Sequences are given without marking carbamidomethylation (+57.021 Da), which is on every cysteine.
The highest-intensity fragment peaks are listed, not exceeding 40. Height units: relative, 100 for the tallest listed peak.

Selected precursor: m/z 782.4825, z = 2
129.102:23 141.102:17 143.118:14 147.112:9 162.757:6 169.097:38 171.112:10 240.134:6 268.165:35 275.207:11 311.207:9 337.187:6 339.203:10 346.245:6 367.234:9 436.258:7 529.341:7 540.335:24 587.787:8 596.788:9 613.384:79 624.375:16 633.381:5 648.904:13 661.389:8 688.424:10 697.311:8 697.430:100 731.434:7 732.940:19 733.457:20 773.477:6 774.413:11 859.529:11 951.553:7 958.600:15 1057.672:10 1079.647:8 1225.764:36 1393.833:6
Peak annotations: 147.112 [y1 +K] | 275.207 [y2 +K] | 346.245 [y3 +A] | 731.434 [y6 +KQE] | 859.529 [y7 +K] | 958.600 [y8 +V] | 1057.672 [y9 +V] | 529.341 [y9^2+] | 1225.764 [y11 +PA] | 613.384 [y11^2+] | 648.904 [y12^2+ +A] | 1393.833 [y13 +P] | 697.430 [y13^2+] | 732.940 [y14^2+ +A] | 171.112 [b2 +VA] | 268.165 [b3 +P] | 339.203 [b4 +A] | 436.258 [b5 +P] | 129.102 [y1-18] | 688.424 [y13-18^2+] | 143.118 [a2] | 311.207 [a4] | 773.477 [parent-18^2+] | 141.102 [internal AP-28] | 169.097 [internal AP] | 240.134 [internal APA] | 337.187 [internal APAP] | 367.234 [internal PAVV]
Best candidate: VAPAPAVVKKQEAKK (99%)
Formula: C71H126N20O19
Monoisotopic mass: 1562.9508 Da
Precursor mass error: -0.2 ppm
Backbone bonds with an ion: 12 of 14
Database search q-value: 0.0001
Protein: Large ribosomal subunit protein eL8 (RPL7A, P62424)
Protein positions: 12-26
Species: Homo sapiens

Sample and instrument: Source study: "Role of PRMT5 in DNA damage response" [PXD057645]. Sample origin: Homo sapiens. enzyme=trypsin. Spectra were acquired by HCD fragmentation; the instrument was Orbitrap Exploris 240.